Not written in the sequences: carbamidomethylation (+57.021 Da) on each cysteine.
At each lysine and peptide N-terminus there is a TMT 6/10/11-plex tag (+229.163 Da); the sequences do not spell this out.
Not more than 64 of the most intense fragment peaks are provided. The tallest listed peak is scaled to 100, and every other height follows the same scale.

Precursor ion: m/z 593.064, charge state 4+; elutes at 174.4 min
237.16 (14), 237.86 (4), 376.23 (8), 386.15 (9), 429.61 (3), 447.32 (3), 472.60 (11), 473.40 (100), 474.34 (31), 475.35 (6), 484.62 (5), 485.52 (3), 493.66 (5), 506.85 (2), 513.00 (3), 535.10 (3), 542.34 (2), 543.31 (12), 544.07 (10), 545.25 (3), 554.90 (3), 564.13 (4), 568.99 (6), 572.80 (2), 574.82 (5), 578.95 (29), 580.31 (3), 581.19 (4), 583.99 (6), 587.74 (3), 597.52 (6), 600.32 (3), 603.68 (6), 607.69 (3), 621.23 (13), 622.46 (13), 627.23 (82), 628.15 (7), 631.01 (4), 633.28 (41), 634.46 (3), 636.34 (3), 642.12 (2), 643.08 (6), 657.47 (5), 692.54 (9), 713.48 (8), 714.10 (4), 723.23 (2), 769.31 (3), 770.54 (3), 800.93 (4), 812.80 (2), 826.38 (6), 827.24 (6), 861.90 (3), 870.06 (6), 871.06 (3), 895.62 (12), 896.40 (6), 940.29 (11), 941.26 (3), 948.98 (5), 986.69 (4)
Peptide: VEQALSEVASS(ph)LQSSAPK
Chance of being right: 70%
Alternative assignments: VEQALSEVASSLQS(ph)SAPK, 10%; VEQALSEVAS(ph)SLQSSAPK, 10%
The site of the modification is ambiguous.
Peak annotations (best match): y2++ = 237.16; y1 = 376.23; y2 = 473.40; y2 iso1 = 474.34; b8++ = 543.31; b9++ = 578.95; b10++ = 622.46; y11++ = 692.54; b12-H3PO4++ = 713.48

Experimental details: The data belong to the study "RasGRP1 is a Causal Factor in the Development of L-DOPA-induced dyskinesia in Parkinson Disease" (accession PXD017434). Material from Mus musculus was analysed. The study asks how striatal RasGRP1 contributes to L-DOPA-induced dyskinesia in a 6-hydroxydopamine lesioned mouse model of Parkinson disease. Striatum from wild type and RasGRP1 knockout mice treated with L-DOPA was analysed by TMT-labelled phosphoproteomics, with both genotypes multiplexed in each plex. Peptides were produced with trypsin as the protease. Note that the data were acquired on Orbitrap Fusion with CID fragmentation. Fragment m/z values are accurate only to about 0.5.